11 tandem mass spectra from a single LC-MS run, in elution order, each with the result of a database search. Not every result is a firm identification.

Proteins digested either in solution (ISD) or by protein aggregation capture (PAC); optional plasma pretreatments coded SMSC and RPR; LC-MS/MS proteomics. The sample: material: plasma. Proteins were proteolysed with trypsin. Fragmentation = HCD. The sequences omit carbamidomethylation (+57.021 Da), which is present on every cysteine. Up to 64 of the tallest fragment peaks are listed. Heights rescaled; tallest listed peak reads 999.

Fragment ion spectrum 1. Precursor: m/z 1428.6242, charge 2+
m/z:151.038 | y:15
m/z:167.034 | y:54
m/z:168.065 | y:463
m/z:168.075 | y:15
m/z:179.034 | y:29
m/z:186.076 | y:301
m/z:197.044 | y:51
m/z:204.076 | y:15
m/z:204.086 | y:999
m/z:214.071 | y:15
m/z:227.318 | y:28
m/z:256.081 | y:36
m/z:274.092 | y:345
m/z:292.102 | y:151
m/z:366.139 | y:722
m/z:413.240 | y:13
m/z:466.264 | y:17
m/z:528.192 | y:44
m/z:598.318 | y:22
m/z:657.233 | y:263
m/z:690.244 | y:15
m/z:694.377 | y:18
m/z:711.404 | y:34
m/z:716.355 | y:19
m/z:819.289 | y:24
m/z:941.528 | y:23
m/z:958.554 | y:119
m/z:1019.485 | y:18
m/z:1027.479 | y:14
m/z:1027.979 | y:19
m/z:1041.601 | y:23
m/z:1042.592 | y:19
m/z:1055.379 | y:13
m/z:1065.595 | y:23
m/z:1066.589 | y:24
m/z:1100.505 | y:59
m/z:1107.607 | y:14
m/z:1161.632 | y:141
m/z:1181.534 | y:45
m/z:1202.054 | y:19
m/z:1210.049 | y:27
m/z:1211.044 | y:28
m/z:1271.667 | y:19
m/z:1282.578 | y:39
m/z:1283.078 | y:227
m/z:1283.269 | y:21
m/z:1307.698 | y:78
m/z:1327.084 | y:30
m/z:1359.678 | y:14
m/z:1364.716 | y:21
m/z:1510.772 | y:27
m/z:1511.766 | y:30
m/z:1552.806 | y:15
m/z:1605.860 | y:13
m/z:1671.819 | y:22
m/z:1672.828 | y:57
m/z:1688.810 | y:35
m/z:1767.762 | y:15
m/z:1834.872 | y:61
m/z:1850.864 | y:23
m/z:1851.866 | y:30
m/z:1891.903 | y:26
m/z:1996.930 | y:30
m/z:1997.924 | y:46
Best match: TPLTAN(HexNAc4Hex4Fuc1NeuAc1)ITK
Probability: 0.90
Close rivals: n/a
Elemental formula: C115H194N16O66
Mass error: +0.8 ppm
Measured neutral mass: 2855.234 Da
Residues the ladder does not order: T1-T4, A5-N6, T8-K9
Peaks accounted for: 168.065 [HexNAc-2H2O], 186.076 [HexNAc-H2O], 204.086 [HexNAc], 274.092 [NeuAc-H2O], 292.102 [NeuAc], 366.139 [HexHexNAc], 413.240 [b4], 466.264 [b5-H2O], 528.192 [Hex2HexNAc], 598.318 [b6], 657.233 [HexHexNAcNeuAc], 694.377 [b7-NH3], 711.404 [b7], 958.554 [Y0], 1161.632 [Y1], 1307.698 [Y1+Fuc], 1364.716 [Y2], 1510.772 [Y2+Fuc], 1511.766 [Y2+Fuc M+1], 1688.810 [Y4], 1850.864 [Y5], 1851.866 [Y5 M+1]

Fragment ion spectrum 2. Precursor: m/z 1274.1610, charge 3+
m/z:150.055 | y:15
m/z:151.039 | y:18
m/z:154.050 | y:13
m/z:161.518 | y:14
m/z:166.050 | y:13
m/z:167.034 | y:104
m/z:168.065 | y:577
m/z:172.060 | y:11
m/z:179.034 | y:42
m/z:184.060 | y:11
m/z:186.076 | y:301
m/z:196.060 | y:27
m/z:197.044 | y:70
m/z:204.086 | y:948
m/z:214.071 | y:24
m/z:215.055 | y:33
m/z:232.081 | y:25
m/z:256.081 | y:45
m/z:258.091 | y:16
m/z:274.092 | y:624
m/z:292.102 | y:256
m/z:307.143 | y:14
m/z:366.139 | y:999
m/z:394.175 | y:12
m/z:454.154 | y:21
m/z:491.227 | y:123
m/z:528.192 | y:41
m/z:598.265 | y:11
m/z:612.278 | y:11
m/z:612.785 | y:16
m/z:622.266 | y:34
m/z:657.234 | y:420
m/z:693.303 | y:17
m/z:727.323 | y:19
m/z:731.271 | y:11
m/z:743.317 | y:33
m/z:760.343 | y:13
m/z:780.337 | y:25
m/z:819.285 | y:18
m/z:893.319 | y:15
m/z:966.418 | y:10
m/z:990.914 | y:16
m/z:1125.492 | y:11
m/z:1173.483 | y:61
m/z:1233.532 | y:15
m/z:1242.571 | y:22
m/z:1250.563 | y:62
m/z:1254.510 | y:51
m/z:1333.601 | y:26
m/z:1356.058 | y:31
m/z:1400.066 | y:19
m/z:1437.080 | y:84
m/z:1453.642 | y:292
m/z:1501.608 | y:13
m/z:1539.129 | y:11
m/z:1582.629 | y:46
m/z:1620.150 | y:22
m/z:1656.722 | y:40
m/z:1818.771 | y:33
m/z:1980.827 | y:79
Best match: LGN(HexNAc5Hex6NeuAc2)WSAMPSCK
Probability: 0.90
Close rivals: n/a
Elemental formula: C151H242N22O87S2
Mass error: -0.5 ppm
Measured neutral mass: 3819.461 Da
Residues the ladder does not order: L1-N3, C10-K11
Peaks accounted for: 168.065 [HexNAc-2H2O], 186.076 [HexNAc-H2O], 204.086 [HexNAc], 274.092 [NeuAc-H2O], 292.102 [NeuAc], 307.143 [y2], 366.139 [HexHexNAc], 394.175 [y3], 491.227 [y4], 528.192 [Hex2HexNAc], 612.278 [b6-NH3], 622.266 [y5], 657.234 [HexHexNAcNeuAc], 693.303 [y6], 727.323 [Y1 2+], 743.317 [b7-NH3], 760.343 [b7], 780.337 [y7], 966.418 [y8], 990.914 [Y4 2+], 1250.563 [Y0], 1453.642 [Y1], 1656.722 [Y2], 1818.771 [Y3], 1980.827 [Y4]

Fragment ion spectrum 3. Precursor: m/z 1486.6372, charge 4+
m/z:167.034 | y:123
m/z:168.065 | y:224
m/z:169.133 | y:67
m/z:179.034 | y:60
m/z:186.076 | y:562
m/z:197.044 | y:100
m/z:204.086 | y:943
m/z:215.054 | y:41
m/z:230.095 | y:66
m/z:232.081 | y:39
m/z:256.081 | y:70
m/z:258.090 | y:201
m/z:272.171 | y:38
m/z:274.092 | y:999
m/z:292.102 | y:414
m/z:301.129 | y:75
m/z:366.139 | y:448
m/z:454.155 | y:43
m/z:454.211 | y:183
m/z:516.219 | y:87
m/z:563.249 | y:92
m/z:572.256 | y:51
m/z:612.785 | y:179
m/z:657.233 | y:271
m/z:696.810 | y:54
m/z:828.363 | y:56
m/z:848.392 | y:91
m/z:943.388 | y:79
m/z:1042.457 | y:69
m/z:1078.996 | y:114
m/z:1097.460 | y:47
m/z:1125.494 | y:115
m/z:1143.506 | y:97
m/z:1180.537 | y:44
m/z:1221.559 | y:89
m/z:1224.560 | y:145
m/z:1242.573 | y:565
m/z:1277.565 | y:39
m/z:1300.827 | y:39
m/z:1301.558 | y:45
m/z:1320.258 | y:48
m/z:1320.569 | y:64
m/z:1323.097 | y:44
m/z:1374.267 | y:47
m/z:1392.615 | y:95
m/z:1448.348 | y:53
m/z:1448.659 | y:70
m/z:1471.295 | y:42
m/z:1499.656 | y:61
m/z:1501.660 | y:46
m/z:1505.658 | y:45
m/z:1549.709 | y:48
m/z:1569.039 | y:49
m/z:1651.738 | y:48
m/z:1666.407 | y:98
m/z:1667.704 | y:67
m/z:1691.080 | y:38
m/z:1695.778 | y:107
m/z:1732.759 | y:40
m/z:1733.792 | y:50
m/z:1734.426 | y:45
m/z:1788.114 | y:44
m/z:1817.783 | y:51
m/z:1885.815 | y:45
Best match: not identified
Measured neutral mass: 5942.520 Da

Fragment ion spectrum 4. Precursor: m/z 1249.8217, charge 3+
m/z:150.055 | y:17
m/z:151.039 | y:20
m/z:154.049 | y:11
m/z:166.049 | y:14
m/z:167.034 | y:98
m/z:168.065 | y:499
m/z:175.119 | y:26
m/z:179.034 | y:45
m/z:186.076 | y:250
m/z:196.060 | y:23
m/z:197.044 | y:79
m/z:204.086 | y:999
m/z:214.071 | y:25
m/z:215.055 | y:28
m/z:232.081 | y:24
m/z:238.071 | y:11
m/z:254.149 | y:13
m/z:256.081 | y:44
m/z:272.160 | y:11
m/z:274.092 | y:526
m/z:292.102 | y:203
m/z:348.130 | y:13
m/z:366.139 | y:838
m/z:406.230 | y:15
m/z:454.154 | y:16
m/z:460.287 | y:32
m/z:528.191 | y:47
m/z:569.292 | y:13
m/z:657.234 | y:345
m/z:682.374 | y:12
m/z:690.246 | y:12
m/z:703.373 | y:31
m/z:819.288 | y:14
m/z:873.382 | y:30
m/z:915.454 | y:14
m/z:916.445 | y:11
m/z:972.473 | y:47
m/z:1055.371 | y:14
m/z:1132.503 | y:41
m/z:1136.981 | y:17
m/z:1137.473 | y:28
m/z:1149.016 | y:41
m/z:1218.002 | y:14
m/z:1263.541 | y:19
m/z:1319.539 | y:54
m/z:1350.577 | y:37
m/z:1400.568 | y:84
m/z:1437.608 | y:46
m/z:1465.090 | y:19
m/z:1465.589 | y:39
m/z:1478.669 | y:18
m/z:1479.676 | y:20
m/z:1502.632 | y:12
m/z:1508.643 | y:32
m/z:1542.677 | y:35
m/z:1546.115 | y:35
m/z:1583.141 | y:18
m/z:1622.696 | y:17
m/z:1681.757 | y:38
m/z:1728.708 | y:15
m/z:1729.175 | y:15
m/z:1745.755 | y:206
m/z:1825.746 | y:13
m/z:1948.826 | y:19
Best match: YDFN(HexNAc4Hex5NeuAc2)SSM(ox)LYSTAK
Probability: 0.90
Close rivals: n/a
Elemental formula: C152H235N21O85S
Mass error: +0.0 ppm
Measured neutral mass: 3746.443 Da
Residues the ladder does not order: Y1-S5, S6-M7, S10-K13
Peaks accounted for: 168.065 [HexNAc-2H2O], 186.076 [HexNAc-H2O], 204.086 [HexNAc], 274.092 [NeuAc-H2O], 292.102 [NeuAc], 366.139 [HexHexNAc], 406.230 [y4], 528.191 [Hex2HexNAc], 569.292 [y5], 657.234 [HexHexNAcNeuAc], 682.374 [y6], 873.382 [Y1 2+], 916.445 [y8], 1136.981 [Y4 2+], 1137.473 [Y4 2+ M+1], 1218.002 [Y5 2+], 1542.677 [Y0], 1745.755 [Y1], 1948.826 [Y2]

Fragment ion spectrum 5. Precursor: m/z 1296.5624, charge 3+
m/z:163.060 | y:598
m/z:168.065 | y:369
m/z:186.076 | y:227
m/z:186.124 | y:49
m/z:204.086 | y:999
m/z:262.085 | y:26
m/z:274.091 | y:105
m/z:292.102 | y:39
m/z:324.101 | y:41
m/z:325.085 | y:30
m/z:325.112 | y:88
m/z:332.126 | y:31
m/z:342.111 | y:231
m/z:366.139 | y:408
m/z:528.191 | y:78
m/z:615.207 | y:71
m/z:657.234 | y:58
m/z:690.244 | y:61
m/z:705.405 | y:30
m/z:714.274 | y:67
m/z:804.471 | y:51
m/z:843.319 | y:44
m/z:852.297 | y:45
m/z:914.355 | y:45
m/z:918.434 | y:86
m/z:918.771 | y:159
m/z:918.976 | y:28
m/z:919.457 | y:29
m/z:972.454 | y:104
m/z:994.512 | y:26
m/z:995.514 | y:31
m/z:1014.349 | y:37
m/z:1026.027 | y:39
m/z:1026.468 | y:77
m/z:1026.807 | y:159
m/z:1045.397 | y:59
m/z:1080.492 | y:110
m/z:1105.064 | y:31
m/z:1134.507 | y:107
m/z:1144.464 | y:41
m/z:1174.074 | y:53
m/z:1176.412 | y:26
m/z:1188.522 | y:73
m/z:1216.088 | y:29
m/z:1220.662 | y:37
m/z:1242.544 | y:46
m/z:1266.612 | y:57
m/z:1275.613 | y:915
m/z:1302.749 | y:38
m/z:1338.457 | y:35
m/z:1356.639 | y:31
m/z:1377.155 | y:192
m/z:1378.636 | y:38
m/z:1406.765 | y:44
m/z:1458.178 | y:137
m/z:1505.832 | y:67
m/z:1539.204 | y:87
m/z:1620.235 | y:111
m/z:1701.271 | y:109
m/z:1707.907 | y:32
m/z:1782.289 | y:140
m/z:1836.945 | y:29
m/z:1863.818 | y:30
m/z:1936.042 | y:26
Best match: LAGKPTHVNVSVVMAEVDGTCY carrying about 1541 Da of N-glycan of unsettled composition
Probability: 0.90
Close rivals: n/a
Measured neutral mass: 3886.665 Da
Peaks accounted for: 168.065 [HexNAc-2H2O], 186.076 [HexNAc-H2O], 186.124 [int(GK)], 204.086 [HexNAc], 262.085 [int(TC)], 324.101 [y2-H2O], 332.126 [int(MAE)], 342.111 [y2], 366.139 [HexHexNAc], 528.191 [Hex2HexNAc], 615.207 [y5], 705.405 [b7], 714.274 [y6], 804.471 [b8], 843.319 [y7], 914.355 [y8], 918.434 [Y2 3+], 918.771 [Y2 3+ M+1], 972.454 [Y3 3+], 994.512 [b20-H2O 2+], 1026.468 [Y4 3+], 1026.807 [Y4 3+ M+1], 1045.397 [y9], 1080.492 [Y5 3+], 1144.464 [y10], 1174.074 [Y0 2+], 1275.613 [Y1 2+], 1302.749 [b13], 1377.155 [Y2 2+], 1458.178 [Y3 2+], 1539.204 [Y4 2+], 1620.235 [Y5 2+], 1863.818 [y17-NH3]

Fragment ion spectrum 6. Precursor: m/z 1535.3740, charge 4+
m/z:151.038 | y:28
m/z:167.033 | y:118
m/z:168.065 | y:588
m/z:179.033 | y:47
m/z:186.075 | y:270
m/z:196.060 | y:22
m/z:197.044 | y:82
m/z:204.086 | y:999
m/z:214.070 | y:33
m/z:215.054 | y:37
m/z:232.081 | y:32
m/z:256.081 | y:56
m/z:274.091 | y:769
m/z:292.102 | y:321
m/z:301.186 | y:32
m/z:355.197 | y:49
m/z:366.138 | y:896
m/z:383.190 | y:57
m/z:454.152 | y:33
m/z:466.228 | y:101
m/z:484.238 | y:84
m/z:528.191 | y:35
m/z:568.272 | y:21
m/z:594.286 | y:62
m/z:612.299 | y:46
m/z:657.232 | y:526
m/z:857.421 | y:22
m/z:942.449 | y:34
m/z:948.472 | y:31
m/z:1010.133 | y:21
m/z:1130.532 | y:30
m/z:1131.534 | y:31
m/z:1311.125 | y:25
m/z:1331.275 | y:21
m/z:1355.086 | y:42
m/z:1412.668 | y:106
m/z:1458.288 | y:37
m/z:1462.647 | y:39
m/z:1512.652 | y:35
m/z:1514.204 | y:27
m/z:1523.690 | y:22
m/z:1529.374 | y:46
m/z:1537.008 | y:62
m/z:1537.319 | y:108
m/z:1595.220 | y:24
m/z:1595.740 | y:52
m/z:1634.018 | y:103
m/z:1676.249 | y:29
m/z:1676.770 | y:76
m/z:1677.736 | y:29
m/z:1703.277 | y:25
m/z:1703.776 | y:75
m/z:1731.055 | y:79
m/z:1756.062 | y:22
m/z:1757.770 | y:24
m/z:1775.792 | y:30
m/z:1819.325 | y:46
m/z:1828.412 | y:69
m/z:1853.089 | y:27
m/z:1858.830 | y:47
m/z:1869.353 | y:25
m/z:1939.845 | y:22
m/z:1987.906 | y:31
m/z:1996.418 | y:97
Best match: none found
Measured neutral mass: 6137.467 Da

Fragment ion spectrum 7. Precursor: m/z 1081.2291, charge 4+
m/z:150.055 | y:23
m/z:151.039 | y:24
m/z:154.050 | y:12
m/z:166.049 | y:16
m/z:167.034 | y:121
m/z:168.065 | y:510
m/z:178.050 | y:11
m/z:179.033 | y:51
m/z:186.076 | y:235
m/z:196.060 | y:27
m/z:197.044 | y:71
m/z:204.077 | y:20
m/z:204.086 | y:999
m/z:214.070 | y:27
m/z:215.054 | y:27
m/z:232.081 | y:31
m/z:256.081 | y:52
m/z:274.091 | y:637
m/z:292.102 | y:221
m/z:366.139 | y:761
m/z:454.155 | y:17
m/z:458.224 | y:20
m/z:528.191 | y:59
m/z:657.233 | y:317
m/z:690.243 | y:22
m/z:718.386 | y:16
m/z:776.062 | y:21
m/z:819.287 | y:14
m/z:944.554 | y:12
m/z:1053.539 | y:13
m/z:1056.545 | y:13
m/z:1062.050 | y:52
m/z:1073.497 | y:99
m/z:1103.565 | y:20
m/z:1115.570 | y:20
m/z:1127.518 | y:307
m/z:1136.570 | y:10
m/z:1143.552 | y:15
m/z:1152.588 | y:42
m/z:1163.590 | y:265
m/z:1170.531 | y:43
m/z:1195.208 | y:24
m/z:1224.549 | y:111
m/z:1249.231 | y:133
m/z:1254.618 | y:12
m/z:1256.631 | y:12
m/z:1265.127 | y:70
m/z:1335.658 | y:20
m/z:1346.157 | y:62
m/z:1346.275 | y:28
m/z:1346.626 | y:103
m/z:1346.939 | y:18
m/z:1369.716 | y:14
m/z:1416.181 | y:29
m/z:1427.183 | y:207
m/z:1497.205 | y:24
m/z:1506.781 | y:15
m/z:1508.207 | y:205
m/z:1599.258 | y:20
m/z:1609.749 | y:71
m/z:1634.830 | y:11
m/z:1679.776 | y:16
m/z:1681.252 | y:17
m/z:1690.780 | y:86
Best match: VDKDLQSLEDILHQVEN(HexNAc7Hex3NeuAc1)K
Probability: 0.90
Close rivals: n/a
Elemental formula: C176H289N33O91
Mass error: -3.0 ppm
Measured neutral mass: 4320.887 Da
Residues the ladder does not order: V1-D4, L5-D10, V15-K18
Peaks accounted for: 168.065 [HexNAc-2H2O], 186.076 [HexNAc-H2O], 204.086 [HexNAc], 274.091 [NeuAc-H2O], 292.102 [NeuAc], 366.139 [HexHexNAc], 458.224 [b4], 528.191 [Hex2HexNAc], 657.233 [HexHexNAcNeuAc], 776.062 [Y1 3+], 1062.050 [Y0 2+], 1143.552 [b10], 1163.590 [Y1 2+], 1256.631 [b11], 1265.127 [Y2 2+], 1346.157 [Y3 2+], 1369.716 [b12], 1427.183 [Y4 2+], 1506.781 [b13], 1508.207 [Y5 2+], 1634.830 [b14]

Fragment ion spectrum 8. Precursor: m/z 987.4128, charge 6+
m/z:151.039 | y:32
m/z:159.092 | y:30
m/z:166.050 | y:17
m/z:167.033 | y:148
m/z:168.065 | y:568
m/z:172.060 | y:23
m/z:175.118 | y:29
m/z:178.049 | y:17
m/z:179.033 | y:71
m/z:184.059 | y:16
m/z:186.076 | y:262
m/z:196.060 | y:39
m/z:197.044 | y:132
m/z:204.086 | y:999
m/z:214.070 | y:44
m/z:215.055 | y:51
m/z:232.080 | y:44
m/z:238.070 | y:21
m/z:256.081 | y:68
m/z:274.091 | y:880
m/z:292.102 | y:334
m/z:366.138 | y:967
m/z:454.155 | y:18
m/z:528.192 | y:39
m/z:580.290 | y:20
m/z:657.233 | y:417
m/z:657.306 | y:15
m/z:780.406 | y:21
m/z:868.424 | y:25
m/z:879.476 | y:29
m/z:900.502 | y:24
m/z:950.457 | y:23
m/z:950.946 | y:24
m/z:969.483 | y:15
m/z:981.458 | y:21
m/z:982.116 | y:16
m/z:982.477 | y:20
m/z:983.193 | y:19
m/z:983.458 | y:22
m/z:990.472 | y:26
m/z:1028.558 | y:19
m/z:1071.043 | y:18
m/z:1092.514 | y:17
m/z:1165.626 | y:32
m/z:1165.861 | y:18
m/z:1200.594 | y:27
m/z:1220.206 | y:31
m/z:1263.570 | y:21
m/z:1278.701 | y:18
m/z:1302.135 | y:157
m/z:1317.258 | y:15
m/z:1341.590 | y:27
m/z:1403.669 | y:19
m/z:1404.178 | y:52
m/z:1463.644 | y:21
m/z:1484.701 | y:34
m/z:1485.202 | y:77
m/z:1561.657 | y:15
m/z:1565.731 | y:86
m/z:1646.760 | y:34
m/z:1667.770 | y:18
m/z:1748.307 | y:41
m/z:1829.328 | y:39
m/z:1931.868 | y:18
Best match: FN(HexNAc6Hex7NeuAc4)LTETSEAEIHQSFQHLLR at M+2
Probability: 0.90
Close rivals: n/a
Elemental formula: C240H378N40O131
Measured neutral mass: 5918.433 Da (M+2 peak)
Residues the ladder does not order: F1-E10, S14-L19
Peaks accounted for: 168.065 [HexNAc-2H2O], 175.118 [y1], 186.076 [HexNAc-H2O], 204.086 [HexNAc], 274.091 [NeuAc-H2O], 292.102 [NeuAc], 366.138 [HexHexNAc], 528.192 [Hex2HexNAc], 657.233 [HexHexNAcNeuAc], 868.424 [Y1 3+], 900.502 [y7], 1028.558 [y8], 1165.626 [y9], 1200.594 [Y0 2+], 1278.701 [y10], 1302.135 [Y1 2+], 1403.669 [Y2 2+], 1404.178 [Y2 2+ M+1], 1484.701 [Y3 2+], 1485.202 [Y3 2+ M+1], 1565.731 [Y4 2+], 1646.760 [Y5 2+]

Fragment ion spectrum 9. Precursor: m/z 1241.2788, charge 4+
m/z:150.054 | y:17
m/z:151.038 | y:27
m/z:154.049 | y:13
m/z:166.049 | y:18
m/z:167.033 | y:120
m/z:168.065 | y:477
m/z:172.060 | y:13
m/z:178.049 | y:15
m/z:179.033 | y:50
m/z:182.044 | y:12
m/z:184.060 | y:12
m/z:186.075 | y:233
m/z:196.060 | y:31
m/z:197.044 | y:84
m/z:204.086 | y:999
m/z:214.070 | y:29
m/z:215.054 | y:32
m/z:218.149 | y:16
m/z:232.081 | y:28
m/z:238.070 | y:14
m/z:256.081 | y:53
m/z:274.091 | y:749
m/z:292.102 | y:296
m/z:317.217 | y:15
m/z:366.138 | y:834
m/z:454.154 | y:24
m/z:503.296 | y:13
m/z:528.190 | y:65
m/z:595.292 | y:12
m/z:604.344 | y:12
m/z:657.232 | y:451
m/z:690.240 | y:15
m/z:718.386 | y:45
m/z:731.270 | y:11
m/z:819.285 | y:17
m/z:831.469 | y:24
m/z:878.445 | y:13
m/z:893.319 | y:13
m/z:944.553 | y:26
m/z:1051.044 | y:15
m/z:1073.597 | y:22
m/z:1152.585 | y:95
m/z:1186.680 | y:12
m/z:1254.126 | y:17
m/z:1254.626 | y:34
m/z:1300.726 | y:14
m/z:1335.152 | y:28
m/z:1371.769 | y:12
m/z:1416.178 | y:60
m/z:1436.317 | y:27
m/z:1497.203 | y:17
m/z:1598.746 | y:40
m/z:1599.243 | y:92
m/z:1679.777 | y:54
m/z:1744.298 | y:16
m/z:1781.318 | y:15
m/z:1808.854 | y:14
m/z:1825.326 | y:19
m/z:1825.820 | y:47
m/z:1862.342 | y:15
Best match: VLSN(HexNAc5Hex6NeuAc3)NSDANLELINTWVAK
Probability: 0.90
Close rivals: n/a
Elemental formula: C201H325N33O110
Mass error: +0.2 ppm
Measured neutral mass: 4961.086 Da
Residues the ladder does not order: V1-D7, A18-K19
Peaks accounted for: 168.065 [HexNAc-2H2O], 186.075 [HexNAc-H2O], 204.086 [HexNAc], 218.149 [y2], 274.091 [NeuAc-H2O], 292.102 [NeuAc], 317.217 [y3], 366.138 [HexHexNAc], 503.296 [y4], 528.190 [Hex2HexNAc], 604.344 [y5], 657.232 [HexHexNAcNeuAc], 718.386 [y6], 831.469 [y7], 944.553 [y8], 1051.044 [Y0 2+], 1073.597 [y9], 1152.585 [Y1 2+], 1186.680 [y10], 1254.126 [Y2 2+], 1254.626 [Y2 2+ M+1], 1300.726 [y11], 1335.152 [Y3 2+], 1371.769 [y12], 1416.178 [Y4 2+], 1497.203 [Y5 2+]

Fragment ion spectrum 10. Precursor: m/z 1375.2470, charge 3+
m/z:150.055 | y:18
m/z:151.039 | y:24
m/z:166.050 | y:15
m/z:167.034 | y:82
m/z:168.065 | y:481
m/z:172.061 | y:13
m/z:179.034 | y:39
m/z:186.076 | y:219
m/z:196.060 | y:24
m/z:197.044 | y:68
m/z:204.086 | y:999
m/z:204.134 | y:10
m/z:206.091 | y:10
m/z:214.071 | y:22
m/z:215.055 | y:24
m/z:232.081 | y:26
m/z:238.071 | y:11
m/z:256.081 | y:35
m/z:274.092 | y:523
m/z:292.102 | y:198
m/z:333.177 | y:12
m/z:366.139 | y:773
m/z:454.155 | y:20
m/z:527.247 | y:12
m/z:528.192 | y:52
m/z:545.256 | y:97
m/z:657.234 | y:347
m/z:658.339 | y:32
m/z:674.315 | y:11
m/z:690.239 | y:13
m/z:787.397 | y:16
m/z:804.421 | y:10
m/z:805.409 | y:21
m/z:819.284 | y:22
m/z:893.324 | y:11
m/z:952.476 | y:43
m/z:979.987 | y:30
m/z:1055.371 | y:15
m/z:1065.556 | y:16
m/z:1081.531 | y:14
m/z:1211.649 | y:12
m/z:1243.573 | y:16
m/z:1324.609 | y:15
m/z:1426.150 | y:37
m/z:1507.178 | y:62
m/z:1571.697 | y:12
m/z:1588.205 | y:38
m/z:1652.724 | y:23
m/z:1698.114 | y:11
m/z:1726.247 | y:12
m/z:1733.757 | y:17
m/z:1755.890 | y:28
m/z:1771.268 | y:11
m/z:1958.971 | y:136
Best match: YLGN(HexNAc4Hex6NeuAc2)ATAIFFLPDEGK at M+1
Probability: 0.90
Close rivals: n/a
Elemental formula: C173H268N24O90
Measured neutral mass: 4122.719 Da (M+1 peak)
Residues the ladder does not order: Y1-A7, P12-D13, G15-K16
Peaks accounted for: 168.065 [HexNAc-2H2O], 186.076 [HexNAc-H2O], 204.086 [HexNAc], 204.134 [y2], 274.092 [NeuAc-H2O], 292.102 [NeuAc], 333.177 [y3], 366.139 [HexHexNAc], 527.247 [y5-H2O], 528.192 [Hex2HexNAc], 545.256 [y5], 657.234 [HexHexNAcNeuAc], 658.339 [y6], 674.315 [b7-NH3], 787.397 [b8-NH3], 804.421 [b8], 805.409 [y7], 952.476 [y8], 979.987 [Y1 2+], 1065.556 [y9], 1081.531 [b10-NH3], 1211.649 [b11], 1243.573 [Y4 2+], 1324.609 [Y5 2+], 1755.890 [Y0], 1958.971 [Y1]

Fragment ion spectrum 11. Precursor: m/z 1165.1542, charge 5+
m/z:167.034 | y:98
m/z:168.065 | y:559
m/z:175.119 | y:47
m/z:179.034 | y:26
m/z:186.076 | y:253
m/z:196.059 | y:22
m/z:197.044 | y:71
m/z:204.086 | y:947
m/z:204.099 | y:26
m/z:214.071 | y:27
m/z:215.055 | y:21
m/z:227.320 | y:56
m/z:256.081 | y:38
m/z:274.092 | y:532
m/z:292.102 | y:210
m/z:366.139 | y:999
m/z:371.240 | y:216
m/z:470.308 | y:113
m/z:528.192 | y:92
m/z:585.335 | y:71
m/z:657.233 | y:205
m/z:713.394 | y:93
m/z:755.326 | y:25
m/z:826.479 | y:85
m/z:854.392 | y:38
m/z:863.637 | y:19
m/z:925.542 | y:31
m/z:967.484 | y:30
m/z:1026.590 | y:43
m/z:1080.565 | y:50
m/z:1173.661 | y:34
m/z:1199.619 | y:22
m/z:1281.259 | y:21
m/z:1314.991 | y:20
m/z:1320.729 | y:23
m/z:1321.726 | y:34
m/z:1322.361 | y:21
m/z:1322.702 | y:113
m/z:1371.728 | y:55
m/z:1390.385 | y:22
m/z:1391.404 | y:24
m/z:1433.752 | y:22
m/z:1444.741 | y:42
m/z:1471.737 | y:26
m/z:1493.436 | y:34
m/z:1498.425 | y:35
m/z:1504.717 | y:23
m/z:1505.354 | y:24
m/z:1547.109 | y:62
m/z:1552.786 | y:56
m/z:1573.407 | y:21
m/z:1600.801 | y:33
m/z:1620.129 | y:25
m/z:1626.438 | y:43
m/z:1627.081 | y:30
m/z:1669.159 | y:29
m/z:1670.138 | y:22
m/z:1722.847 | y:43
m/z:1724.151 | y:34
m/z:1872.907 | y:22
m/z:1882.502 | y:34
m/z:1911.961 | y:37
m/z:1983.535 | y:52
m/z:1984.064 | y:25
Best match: unassigned
Measured neutral mass: 5820.735 Da